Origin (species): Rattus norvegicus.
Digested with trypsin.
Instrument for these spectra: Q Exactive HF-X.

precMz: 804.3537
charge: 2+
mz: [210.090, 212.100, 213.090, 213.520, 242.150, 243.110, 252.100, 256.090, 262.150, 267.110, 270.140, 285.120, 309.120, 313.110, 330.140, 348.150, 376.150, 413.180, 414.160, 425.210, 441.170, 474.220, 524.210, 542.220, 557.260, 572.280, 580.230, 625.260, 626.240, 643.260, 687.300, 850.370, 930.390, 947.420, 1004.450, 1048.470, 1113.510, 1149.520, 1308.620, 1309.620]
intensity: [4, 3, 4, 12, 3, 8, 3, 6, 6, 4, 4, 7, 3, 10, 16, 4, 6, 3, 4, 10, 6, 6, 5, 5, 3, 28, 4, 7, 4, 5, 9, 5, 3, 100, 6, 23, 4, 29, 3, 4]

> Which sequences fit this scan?
1) ESGGQTTPYDFYSR [0.99]

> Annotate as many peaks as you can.
243.110 (internal-GGQ), 256.090 (b_3-H2O), 262.150 (y_2), 313.110 (b_4-H2O), 330.140 (internal-SGGQ), 376.150 (internal-PYD), 425.210 (y_3), 441.170 (b_5-H2O), 474.220 (y_7++), 542.220 (b_6-H2O), 572.280 (y_4), 643.260 (b_7-H2O), 687.300 (y_5), 850.370 (y_6), 930.390 (y_7-NH3), 947.420 (y_7), 1048.470 (y_8), 1149.520 (y_9)